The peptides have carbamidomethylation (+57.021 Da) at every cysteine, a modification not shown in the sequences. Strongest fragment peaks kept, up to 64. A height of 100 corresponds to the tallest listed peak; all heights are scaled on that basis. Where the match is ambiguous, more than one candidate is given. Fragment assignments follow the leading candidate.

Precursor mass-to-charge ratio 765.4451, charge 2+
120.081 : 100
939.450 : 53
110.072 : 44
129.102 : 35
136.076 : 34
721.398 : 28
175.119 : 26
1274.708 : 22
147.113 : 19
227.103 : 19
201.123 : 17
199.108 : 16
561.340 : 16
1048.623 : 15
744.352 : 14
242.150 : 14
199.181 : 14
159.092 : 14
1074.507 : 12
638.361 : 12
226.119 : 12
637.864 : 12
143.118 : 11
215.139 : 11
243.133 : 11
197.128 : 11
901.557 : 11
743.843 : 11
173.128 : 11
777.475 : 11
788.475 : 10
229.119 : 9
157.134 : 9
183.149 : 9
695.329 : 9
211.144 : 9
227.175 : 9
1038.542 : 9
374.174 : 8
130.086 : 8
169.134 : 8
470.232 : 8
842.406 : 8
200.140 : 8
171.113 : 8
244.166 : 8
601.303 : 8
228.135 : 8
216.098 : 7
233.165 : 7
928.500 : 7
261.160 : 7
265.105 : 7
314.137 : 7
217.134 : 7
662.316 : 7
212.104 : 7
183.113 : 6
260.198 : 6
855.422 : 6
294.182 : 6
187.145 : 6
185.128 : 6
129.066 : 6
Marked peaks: F immonium at 120.081, y1-H2O at 129.102, y1-NH3 at 130.086, y1 at 147.113, y2 at 294.182, internal PEF at 374.174, y5 at 561.340, internal PEFLN at 601.303, y11++ at 637.864, y11++ isotope at 638.361, y7 at 788.475, y8 at 901.557, y9 at 1048.623, y11 at 1274.708
Candidates, best first:
1. AAIPEFLNIGPLFK (near certain)
PTMs: none
Calculated monoisotopic mass: 1528.8654 Da
Precursor mass error: +6.7 ppm
Intensity explained: 31%
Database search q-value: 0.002
From protein: Coatomer subunit gamma-2 (COPG2, Q9UBF2)
Protein positions: 616-629
Order not fixed by the main ion series: A1-I3, P4-E5, N8-I9, G10-L12

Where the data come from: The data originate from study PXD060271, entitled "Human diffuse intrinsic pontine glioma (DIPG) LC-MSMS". Taxon: Homo sapiens. The peptides come from proteins digested with trypsin. Measured on Q Exactive HF (HCD).